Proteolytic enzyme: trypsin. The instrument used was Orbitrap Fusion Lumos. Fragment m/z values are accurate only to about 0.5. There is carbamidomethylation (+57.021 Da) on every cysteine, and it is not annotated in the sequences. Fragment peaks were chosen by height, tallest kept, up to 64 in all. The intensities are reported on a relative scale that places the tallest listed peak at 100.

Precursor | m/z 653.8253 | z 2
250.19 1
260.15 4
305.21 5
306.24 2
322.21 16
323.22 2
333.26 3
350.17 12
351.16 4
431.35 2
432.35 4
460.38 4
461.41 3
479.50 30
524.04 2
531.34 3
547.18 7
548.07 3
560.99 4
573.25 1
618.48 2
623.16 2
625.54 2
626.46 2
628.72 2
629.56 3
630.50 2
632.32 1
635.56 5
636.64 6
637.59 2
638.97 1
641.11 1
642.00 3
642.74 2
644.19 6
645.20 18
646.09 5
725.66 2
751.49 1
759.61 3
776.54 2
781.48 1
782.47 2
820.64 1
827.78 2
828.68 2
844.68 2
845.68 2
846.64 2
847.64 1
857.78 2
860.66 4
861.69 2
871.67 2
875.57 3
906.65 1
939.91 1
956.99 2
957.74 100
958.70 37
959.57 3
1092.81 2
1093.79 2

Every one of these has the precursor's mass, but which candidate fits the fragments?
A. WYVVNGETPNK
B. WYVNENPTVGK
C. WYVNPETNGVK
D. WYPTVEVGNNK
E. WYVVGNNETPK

Answer: D
Matches among the b and y ions: 8 for A, 4 for B, 5 for C, 11 for D and 6 for E.

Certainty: secure, 99%
Peak assignments:
322.21  a2
350.17  b2
432.35  y4
479.50  y9++
560.99  y10++
629.56  b5-H2O
645.20  parent-H2O++
759.61  y7
776.54  b6
860.66  y8
861.69  y8 isotope
875.57  b7
957.74  y9
958.70  y9 isotope